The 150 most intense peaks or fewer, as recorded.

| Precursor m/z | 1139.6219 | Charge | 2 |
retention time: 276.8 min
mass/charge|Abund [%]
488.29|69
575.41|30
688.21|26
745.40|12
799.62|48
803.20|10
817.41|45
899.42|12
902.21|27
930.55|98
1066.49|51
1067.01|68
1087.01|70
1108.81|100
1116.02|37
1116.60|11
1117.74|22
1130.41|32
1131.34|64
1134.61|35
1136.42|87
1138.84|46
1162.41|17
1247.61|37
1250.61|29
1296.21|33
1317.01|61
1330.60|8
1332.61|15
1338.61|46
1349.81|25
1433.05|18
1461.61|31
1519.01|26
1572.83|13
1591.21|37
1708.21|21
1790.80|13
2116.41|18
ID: EDVIEFIANMSVLELSELVK (highly likely)
Elemental formula: C102H168N22O34S; Mass error: +21.0 ppm; Bond coverage: 7 of 19; From protein: Large ribosomal subunit protein bL12 (rplL, S7T7B5); Residues: 7-26
Explained peaks: 488.29: y4 | 575.41: y5 | 688.21: y6 | 817.41: y7 | 899.42: b8-H2O | 930.55: y8 | 1116.60: y10 | 1130.41: precursor-H2O²⁺ | 1162.41: b10 | 1247.61: y11 | 1330.60: b12-H2O | 1461.61: b13 | 1572.83: b14-H2O | 1790.80: b16

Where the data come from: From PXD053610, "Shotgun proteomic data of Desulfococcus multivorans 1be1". The sample was taken from Desulfococcus multivorans DSM 2059. Sample conditions: strain: 1be1 (DSM 2059); material: cells; extract: whole-cell lysate, tryptic digest (soluble proteins, shotgun). Peptides were produced with trypsin as the protease. Run on Bruker Daltonics amaZon series. Low-resolution MS/MS; allow 0.5 m/z on fragment masses.